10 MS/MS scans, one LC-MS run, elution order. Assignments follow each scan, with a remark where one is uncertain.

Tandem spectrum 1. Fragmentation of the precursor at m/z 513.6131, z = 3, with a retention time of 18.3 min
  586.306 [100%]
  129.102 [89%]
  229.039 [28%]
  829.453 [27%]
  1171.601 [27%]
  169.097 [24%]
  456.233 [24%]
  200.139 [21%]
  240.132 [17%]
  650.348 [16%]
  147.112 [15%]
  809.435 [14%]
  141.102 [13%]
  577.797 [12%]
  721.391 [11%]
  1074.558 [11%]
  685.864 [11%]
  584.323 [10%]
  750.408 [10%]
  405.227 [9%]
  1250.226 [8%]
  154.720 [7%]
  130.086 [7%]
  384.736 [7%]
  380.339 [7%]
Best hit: PAAKPGSTPSRPSSAK (confidence 0.90)
Modifications: none
Matched intensity: 76%
Neutral mass: 1537.817 Da
Order taken from the database: G6-T8, P9-A15
Fragment ions: 147.112 -> y1 | 829.453 -> y8 | 1074.558 -> y11 | 1171.601 -> y12 | 586.306 -> y12++ | 650.348 -> y13++ | 685.864 -> y14++ | 721.391 -> y15++ | 169.097 -> b2 | 240.132 -> b3 | 129.102 -> y1-H2O | 130.086 -> y1-NH3 | 200.139 -> y2-H2O | 577.797 -> y12-NH3++ | 141.102 -> a2

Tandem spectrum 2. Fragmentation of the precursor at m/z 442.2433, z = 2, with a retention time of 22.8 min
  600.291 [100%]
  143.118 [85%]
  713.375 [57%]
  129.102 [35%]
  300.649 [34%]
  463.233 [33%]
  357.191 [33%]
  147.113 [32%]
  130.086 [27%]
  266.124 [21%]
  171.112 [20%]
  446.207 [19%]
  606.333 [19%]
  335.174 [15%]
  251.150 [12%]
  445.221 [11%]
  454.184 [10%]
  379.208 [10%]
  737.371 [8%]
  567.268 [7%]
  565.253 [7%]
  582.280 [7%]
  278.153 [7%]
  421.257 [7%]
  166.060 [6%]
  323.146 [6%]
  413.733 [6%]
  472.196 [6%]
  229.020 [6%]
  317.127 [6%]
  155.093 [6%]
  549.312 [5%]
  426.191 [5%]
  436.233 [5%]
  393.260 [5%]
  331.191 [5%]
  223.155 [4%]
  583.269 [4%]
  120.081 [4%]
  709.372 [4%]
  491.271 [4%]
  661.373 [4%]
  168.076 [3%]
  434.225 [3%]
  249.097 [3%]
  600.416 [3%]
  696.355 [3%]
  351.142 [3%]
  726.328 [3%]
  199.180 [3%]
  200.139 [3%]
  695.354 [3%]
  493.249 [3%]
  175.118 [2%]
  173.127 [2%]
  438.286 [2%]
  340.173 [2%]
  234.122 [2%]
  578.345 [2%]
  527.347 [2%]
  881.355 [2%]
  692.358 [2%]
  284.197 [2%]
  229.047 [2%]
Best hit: GLIHQGMK (confidence 0.99)
Modifications: none
Matched intensity: 84%
Neutral mass: 882.472 Da
Order taken from the database: none
Fragment ions: 147.113 -> y1 | 278.153 -> y2 | 335.174 -> y3 | 463.233 -> y4 | 600.291 -> y5 | 300.649 -> y5++ | 713.375 -> y6 | 357.191 -> y6++ | 413.733 -> y7++ | 171.112 -> b2 | 284.197 -> b3 | 421.257 -> b4 | 549.312 -> b5 | 606.333 -> b6 | 737.371 -> b7 | 129.102 -> y1-H2O | 130.086 -> y1-NH3 | 445.221 -> y4-H2O | 446.207 -> y4-NH3 | 583.269 -> y5-NH3 | 696.355 -> y6-NH3 | 143.118 -> a2 | 393.260 -> a4 | 223.155 -> int IH-CO | 251.150 -> int IH | 266.124 -> int HQ | 317.127 -> int QGM | 323.146 -> int HQG | 379.208 -> int IHQ | 436.233 -> int IHQG | 454.184 -> int HQGM

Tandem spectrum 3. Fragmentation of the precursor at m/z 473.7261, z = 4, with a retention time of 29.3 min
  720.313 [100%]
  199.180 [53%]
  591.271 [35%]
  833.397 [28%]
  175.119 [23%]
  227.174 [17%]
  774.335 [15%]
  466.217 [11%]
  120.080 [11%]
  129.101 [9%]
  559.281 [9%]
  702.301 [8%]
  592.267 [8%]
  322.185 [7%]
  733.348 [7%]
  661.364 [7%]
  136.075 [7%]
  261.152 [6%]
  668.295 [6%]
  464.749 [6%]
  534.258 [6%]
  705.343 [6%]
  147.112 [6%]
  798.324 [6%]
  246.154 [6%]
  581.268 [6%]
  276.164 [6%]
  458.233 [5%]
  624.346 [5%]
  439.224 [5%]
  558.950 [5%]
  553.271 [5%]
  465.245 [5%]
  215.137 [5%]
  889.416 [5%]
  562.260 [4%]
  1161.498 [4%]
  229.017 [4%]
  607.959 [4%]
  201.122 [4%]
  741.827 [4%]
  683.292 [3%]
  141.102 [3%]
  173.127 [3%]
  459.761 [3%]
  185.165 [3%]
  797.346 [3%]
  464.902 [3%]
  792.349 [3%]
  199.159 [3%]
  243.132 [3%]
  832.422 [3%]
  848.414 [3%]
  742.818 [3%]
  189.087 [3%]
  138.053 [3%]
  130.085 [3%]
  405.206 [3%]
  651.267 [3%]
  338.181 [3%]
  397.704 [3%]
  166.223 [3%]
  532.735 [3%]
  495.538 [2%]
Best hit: LPAQPSHPHC(cam)VN(deam)NTYR (confidence 0.85); alternatively LPAQPSHPHC(cam)VNN(deam)TYR (confidence 0.05)
Too few site-determining ions to place the modification firmly.
Modifications: carbamidomethylation on C10 and deamidation on N12
Matched intensity: 13%
Neutral mass: 1890.875 Da
Order taken from the database: L1-Q4, P5-H7, H9-V11
Fragment ions, assuming the first: 175.119 -> y1 | 338.181 -> y2 | 439.224 -> y3 | 553.271 -> y4 | 668.295 -> y5 | 532.735 -> y8++ | 1161.498 -> y9 | 581.268 -> y9++ | 741.827 -> y12++ | 651.267 -> y5-NH3 | 797.346 -> y13-NH3++ | 136.075 -> imm(Y)

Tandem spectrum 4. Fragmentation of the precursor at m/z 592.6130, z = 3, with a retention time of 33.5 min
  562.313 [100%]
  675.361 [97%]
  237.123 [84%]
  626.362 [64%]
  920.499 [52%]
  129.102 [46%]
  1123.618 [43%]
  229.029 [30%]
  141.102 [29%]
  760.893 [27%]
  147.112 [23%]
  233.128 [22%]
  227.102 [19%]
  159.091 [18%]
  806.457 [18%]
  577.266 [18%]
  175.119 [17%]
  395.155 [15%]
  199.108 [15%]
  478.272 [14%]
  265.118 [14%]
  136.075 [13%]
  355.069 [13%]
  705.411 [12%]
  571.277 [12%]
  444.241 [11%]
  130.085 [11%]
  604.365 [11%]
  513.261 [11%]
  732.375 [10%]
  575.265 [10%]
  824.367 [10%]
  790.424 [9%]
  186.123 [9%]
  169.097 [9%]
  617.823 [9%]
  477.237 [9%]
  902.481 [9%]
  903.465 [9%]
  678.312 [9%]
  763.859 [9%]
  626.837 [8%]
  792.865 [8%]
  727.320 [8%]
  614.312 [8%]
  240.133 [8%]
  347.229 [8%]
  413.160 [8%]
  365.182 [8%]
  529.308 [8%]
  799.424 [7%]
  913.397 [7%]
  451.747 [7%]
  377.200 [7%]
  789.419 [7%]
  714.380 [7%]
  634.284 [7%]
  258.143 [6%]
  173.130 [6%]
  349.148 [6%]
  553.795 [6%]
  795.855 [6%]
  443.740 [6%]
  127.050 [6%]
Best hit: K(cam)PAEDEWGKTPDAM(ox)K (confidence 0.25); alternatively (cam)-KPAEDEWGKTPDAM(ox)K (confidence 0.10)
Too few site-determining ions to place the modification firmly.
Neutral mass: 1774.817 Da
Fragment ions, assuming the first: 147.112 -> y1 | 365.182 -> y3 | 577.266 -> y5 | 678.312 -> y6 | 795.855 -> y14++ | 727.320 -> b6 | 913.397 -> b7 | 129.102 -> y1-H2O | 130.085 -> y1-NH3 | 513.261 -> y5-CH4SO | 614.312 -> y6-CH4SO | 799.424 -> y8-CH4SO | 763.859 -> y14-CH4SO++ | 169.097 -> b3-NH3++ | 233.128 -> b4-H2O++ | 571.277 -> prec-CH4SO+++ | 159.091 -> imm(W)

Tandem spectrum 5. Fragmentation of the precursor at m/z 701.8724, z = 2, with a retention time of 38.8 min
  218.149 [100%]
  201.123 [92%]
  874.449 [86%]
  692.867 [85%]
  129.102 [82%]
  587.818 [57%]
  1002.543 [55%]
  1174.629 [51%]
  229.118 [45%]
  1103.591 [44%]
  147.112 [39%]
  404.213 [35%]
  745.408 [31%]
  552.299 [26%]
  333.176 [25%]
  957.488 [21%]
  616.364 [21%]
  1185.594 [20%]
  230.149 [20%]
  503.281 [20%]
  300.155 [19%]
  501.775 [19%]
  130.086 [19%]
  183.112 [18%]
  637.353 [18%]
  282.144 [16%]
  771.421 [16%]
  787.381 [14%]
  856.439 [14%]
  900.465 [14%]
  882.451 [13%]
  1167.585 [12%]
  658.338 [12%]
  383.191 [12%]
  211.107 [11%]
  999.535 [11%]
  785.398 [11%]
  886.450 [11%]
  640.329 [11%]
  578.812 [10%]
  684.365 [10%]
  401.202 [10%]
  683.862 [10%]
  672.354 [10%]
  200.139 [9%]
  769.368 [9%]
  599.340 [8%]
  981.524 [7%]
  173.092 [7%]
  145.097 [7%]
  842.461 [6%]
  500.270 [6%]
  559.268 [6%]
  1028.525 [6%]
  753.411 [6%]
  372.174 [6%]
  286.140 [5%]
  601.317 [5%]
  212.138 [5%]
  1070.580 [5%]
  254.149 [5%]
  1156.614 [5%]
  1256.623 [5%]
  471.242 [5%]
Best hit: EVATKEELVADAK (confidence 0.99)
Modifications: none
Matched intensity: 90%
Neutral mass: 1401.730 Da
Order taken from the database: none
Fragment ions: 147.112 -> y1 | 218.149 -> y2 | 333.176 -> y3 | 404.213 -> y4 | 503.281 -> y5 | 616.364 -> y6 | 745.408 -> y7 | 874.449 -> y8 | 1002.543 -> y9 | 501.775 -> y9++ | 1103.591 -> y10 | 552.299 -> y10++ | 1174.629 -> y11 | 587.818 -> y11++ | 637.353 -> y12++ | 229.118 -> b2 | 300.155 -> b3 | 401.202 -> b4 | 658.338 -> b6 | 787.381 -> b7 | 900.465 -> b8 | 999.535 -> b9 | 500.270 -> b9++ | 1070.580 -> b10 | 1185.594 -> b11 | 1256.623 -> b12 | 129.102 -> y1-H2O | 130.086 -> y1-NH3 | 200.139 -> y2-H2O | 599.340 -> y6-NH3 | 856.439 -> y8-H2O | 1156.614 -> y11-H2O | 578.812 -> y11-H2O++ | 211.107 -> b2-H2O | 282.144 -> b3-H2O | 383.191 -> b4-H2O | 640.329 -> b6-H2O | 769.368 -> b7-H2O | 882.451 -> b8-H2O | 981.524 -> b9-H2O | 1167.585 -> b11-H2O | 201.123 -> a2 | 692.867 -> prec-H2O++ | 145.097 -> int AT-CO | 173.092 -> int AT | 212.138 -> int TK-H2O | 230.149 -> int TK | 286.140 -> int VAD | 372.174 -> int EEL | 471.242 -> int EELV

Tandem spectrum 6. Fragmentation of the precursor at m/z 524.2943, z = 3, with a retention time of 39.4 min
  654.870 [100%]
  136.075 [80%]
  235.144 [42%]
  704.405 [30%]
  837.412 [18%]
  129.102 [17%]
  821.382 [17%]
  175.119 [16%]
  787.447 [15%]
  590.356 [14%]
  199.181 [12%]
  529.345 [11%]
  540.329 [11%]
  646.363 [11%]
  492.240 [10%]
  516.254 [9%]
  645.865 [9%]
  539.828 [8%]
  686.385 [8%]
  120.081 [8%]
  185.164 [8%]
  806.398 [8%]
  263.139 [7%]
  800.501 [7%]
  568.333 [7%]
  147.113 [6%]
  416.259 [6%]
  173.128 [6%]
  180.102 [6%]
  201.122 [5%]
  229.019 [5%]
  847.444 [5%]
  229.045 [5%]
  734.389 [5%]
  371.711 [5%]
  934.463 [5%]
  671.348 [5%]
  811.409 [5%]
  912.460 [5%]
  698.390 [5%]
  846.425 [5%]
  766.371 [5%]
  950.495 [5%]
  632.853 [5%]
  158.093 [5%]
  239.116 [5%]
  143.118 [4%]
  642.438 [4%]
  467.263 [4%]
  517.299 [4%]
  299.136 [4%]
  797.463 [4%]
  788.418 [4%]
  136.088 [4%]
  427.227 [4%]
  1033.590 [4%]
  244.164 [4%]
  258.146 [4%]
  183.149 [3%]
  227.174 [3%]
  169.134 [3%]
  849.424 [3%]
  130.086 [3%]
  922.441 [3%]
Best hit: YVETPR(me2)VHISSVR (confidence 0.85)
Modifications: dimethylation on R6
Matched intensity: 54%
Neutral mass: 1569.861 Da
Order taken from the database: P5-R6, H8-V12
Fragment ions: 175.119 -> y1 | 698.390 -> y6 | 797.463 -> y7 | 539.828 -> y9++ | 590.356 -> y10++ | 654.870 -> y11++ | 704.405 -> y12++ | 263.139 -> b2 | 158.093 -> y1-NH3 | 645.865 -> y11-H2O++ | 646.363 -> y11-NH3++ | 235.144 -> a2 | 173.128 -> int IS-CO | 201.122 -> int IS | 136.075 -> imm(Y) | 540.329 -> y9++ isotope

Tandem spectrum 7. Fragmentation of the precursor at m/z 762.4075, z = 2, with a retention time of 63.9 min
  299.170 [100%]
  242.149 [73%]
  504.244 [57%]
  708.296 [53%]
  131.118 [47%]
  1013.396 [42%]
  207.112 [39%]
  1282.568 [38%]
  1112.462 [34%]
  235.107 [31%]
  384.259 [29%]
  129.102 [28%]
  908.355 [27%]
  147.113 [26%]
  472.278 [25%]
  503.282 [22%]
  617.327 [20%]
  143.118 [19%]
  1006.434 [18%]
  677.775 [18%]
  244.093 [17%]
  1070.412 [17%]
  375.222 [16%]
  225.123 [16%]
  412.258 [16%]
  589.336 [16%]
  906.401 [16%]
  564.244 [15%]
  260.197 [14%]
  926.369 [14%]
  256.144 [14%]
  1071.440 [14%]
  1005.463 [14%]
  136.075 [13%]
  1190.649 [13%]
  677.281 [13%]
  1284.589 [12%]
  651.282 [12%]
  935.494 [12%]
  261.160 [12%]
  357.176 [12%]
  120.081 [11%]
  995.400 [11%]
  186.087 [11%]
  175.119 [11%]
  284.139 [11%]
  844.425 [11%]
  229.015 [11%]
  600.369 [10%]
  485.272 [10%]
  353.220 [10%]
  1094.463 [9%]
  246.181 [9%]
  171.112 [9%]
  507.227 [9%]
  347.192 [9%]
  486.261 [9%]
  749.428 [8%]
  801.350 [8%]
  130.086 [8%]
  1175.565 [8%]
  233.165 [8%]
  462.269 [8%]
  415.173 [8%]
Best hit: SFVNSEFLKPEVK (confidence 0.90)
Modifications: none
Matched intensity: 17%
Neutral mass: 1522.800 Da
Order taken from the database: S1-F2, N4-L8
Fragment ions: 147.113 -> y1 | 246.181 -> y2 | 375.222 -> y3 | 472.278 -> y4 | 600.369 -> y5 | 1190.649 -> y10 | 235.107 -> b2 | 129.102 -> y1-H2O | 130.086 -> y1-NH3 | 207.112 -> a2 | 120.081 -> imm(F)

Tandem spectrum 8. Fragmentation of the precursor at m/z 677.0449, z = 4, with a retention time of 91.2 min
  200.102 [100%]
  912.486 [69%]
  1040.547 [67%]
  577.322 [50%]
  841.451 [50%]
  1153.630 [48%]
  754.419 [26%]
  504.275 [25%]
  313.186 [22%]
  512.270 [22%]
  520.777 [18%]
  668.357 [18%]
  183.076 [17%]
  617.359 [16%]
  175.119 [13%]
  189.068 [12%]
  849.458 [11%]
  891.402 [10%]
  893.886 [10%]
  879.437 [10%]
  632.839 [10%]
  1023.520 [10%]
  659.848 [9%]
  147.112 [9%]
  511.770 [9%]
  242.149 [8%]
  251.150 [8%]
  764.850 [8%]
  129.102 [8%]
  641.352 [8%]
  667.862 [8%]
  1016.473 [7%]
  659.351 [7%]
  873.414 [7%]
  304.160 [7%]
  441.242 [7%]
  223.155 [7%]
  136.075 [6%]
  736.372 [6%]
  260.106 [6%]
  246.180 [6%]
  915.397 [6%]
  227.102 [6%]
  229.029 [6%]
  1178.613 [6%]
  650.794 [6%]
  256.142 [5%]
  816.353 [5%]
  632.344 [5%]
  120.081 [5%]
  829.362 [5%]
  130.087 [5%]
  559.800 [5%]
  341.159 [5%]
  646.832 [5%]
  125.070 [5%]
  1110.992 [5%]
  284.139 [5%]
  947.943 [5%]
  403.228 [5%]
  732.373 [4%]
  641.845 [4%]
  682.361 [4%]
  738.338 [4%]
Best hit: unidentified
Neutral mass: 2704.150 Da

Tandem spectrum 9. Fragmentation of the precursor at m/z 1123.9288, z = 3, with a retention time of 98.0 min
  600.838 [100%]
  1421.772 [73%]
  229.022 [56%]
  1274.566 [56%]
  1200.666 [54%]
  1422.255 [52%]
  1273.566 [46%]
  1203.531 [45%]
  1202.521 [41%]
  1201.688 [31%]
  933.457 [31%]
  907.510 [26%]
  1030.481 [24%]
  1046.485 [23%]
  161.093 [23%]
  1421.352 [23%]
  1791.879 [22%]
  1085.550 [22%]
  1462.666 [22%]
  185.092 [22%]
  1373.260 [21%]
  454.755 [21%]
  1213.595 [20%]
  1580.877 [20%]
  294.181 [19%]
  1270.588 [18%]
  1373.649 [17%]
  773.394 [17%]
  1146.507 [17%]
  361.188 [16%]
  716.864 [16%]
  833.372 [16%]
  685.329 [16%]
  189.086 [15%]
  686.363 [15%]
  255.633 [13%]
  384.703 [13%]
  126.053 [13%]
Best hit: LPSTEPPPQ(deam)GRPEFWAPAPLPPVPPPVPSGTR (confidence 0.45)
Neutral mass: 3368.765 Da
Fragment ions: 907.510 -> y9 | 1200.666 -> y12 | 600.838 -> y12++ | 1421.772 -> y27++ | 1791.879 -> b16 | 1085.550 -> b20++ | 685.329 -> b13-H2O++ | 294.181 -> int PPV

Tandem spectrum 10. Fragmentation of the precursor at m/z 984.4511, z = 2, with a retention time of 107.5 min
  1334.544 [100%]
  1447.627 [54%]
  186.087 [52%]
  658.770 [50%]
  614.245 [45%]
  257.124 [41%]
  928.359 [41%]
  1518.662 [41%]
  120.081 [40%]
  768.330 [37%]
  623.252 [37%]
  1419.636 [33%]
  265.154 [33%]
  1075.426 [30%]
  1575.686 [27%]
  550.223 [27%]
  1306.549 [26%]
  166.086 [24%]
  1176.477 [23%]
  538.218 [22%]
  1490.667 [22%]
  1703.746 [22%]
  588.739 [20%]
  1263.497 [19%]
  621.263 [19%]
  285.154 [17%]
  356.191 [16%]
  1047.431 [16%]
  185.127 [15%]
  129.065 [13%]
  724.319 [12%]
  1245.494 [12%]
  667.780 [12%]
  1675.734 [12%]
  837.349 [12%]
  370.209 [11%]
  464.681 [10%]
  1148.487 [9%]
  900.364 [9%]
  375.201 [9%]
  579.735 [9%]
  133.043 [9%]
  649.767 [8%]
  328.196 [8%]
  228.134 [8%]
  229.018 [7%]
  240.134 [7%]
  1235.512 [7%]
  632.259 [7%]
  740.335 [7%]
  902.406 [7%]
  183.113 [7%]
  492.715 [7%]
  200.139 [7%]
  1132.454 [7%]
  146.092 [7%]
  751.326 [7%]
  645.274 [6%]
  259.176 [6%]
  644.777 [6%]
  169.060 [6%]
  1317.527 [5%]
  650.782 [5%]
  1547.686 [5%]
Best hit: DRYDAFC(cam)FTSALAGQVF (confidence 0.99)
Modifications: carbamidomethylation on C7
Matched intensity: 86%
Neutral mass: 1966.888 Da
Order taken from the database: D1-D4
Fragment ions: 166.086 -> y1 | 265.154 -> y2 | 550.223 -> b4 | 621.263 -> b5 | 768.330 -> b6 | 928.359 -> b7 | 1075.426 -> b8 | 538.218 -> b8++ | 1176.477 -> b9 | 588.739 -> b9++ | 1263.497 -> b10 | 632.259 -> b10++ | 1334.544 -> b11 | 667.780 -> b11++ | 1447.627 -> b12 | 724.319 -> b12++ | 1518.662 -> b13 | 1575.686 -> b14 | 1703.746 -> b15 | 375.201 -> y3-H2O | 579.735 -> b9-H2O++ | 1245.494 -> b10-H2O | 623.252 -> b10-H2O++ | 1317.527 -> b11-NH3 | 658.770 -> b11-H2O++ | 751.326 -> b13-NH3++ | 740.335 -> a6 | 900.364 -> a7 | 1047.431 -> a8 | 1148.487 -> a9 | 1235.512 -> a10 | 1306.549 -> a11 | 1419.636 -> a12 | 1490.667 -> a13 | 1547.686 -> a14 | 129.065 -> int AG | 185.127 -> int AL | 186.087 -> int GQ | 200.139 -> int QV-CO | 228.134 -> int QV | 257.124 -> int AGQ | 285.154 -> int GQV | 356.191 -> int AGQV | 370.209 -> int LAGQ | 120.081 -> imm(F) | 133.043 -> imm(C(cam))

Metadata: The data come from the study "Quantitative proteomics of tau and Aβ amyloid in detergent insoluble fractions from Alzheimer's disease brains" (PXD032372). Source species: Homo sapiens. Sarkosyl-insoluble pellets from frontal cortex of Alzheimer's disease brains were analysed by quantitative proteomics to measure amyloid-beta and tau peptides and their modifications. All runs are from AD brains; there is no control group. The sample: material: frontal cortex; clinical group: Alzheimer's disease. Peptides were produced with trypsin as the protease. Recorded with HCD fragmentation (instrument: Orbitrap Eclipse).